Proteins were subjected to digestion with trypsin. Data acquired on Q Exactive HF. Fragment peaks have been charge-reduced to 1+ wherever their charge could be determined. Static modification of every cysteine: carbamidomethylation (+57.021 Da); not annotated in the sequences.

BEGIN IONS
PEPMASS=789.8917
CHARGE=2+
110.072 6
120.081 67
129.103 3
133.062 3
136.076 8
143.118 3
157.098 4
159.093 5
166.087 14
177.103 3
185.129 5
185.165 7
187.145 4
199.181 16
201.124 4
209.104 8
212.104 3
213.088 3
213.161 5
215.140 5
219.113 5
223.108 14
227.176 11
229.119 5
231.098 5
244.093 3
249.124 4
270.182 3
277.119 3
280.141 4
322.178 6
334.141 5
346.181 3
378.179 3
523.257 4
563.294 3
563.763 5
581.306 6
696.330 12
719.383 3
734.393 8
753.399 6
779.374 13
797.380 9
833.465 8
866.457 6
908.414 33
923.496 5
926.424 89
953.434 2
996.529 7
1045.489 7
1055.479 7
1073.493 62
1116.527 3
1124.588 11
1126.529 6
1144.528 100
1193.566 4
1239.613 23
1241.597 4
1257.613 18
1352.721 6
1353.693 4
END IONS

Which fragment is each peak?
| m/z | ion |
|---|---|
| 166.087 | y(1) |
| 223.108 | y(2) |
| 322.178 | y(3) |
| 209.104 | b(2) |
| 280.141 | b(3) |
| 581.306 | b(6) |
| 696.330 | b(7) |
| 797.380 | b(8) |
| 926.424 | b(9) |
| 1073.493 | b(10) |
| 1144.528 | b(11) |
| 1257.613 | b(12) |
| 563.294 | b(6)-H2O |
| 779.374 | b(8)-H2O |
| 908.414 | b(9)-H2O |
| 1055.479 | b(10)-H2O |
| 1126.529 | b(11)-H2O |
| 563.763 | b(11)-H2O^2 |
| 1239.613 | b(12)-H2O |
| 129.103 | int. VG-CO |
| 157.098 | int. VG |
| 185.129 | int. AL |
| 185.165 | int. LV-CO |
| 187.145 | int. TL-CO |
| 201.124 | int. LD-CO |
| 213.088 | int. TE-H2O |
| 213.161 | int. LV |
| 215.140 | int. TL |
| 219.113 | int. FA |
| 229.119 | int. LD |
| 231.098 | int. TE |
| 249.124 | int. EF-CO |
| 270.182 | int. LVG |
| 277.119 | int. EF |
| 110.072 | H immonium |
| 120.081 | F immonium |

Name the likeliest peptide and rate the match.
AHASTLDTEFALVGF
ID confidence: 0.99
Competing matches: none in contention

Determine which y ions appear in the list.
y1, y2 and y3.